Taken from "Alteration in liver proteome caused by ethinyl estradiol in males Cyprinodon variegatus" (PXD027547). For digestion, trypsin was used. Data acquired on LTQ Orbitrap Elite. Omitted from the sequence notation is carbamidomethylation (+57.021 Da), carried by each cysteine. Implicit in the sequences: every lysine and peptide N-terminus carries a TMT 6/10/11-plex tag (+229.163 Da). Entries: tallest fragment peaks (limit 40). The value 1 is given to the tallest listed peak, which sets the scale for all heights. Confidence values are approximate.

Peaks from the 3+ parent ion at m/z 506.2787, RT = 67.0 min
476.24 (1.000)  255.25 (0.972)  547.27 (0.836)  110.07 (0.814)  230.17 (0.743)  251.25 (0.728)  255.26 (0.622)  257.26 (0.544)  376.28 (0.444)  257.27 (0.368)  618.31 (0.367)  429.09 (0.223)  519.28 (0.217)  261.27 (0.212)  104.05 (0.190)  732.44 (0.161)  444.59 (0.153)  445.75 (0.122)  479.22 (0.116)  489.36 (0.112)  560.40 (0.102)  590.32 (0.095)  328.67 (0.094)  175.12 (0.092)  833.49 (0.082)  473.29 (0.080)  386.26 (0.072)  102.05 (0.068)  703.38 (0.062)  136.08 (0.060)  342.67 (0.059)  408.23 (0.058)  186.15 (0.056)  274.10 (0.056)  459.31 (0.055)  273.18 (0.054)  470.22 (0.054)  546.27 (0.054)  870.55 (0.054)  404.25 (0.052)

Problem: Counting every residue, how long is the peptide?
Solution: Length: 10 residues.

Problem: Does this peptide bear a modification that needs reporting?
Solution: None.

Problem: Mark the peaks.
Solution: [(376.28, "y1 +K"), (489.36, "y2 +I"), (560.40, "y3 +A"), (732.44, "y5 +GD"), (833.49, "y6 +T"), (476.24, "b2 +MD"), (547.27, "b3 +A"), (342.67, "b4^2+ +H"), (479.22, "b7^2+ +TGD"), (470.22, "b7-18^2+"), (519.28, "a3"), (274.10, "int(TGD)"), (104.05, "imm(M)"), (110.07, "imm(H)"), (230.17, "intact tag")]

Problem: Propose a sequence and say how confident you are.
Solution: MDAHTGDAIK
Match probability: 99%

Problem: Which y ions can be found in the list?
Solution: y1, y2, y3, y5 and y6.

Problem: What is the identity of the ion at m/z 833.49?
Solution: The peak at m/z 833.49 is y6: the last 6 residues (TGDAIK), charge 1+.

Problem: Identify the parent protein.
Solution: FERM domain containing kindlin 2 (A0A3Q2EK16), residues 611 to 620; it is shared, with other genes numbering 2.

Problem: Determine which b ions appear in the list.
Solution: b2, b3, b4 and b7.